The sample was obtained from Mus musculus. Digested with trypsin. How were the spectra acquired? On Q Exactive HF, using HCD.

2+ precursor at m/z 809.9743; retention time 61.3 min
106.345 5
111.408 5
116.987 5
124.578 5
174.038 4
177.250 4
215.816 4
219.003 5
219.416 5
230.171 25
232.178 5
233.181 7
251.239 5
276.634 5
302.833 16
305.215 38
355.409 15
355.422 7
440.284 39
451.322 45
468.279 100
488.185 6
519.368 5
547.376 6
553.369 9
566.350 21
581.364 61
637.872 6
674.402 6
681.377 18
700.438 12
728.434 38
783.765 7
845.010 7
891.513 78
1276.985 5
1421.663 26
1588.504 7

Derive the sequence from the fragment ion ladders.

With a charge of 2+, the precursor at m/z 809.9743 amounts to 1617.934 Da as a neutral molecule.

Reading from the C-terminal end, the y series starts at water plus a proton (19.018):
y1 451.322: +432.304 = K(+304.21)
y2 566.350: +115.028 = D
y3 681.377: +115.027 = D
y5 891.513: +210.136 = possibly L/I + P
From: last y ion; to: whole peptide (MH+); difference: 727.43 = a gap (residues unknown)

b ladder from the N-terminus, baseline proton = 1.007:
b1 468.279: +467.272 = Y with the terminal +304.21
b2 581.364: +113.085 = L/I
b3 728.434: +147.070 = F

Sequence with mass gaps: [+304.2071]-YLF[210.136]DDK[+304.2071]. Mass does not tell L from I, so L stands for either.

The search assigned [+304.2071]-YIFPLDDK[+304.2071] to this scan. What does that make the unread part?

PL weighs 210.137, for the gap of 210.136.
Calculated mass 1617.926 Da; observed 1617.934 Da.

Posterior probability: 0.98
Identified fragments: 305.22 cleaved tag, 440.28 a1, 451.32 y1, 468.28 b1, 553.37 a2, 566.35 y2, 581.36 b2, 681.38 y3, 700.44 a3, 728.43 b3, 891.51 y5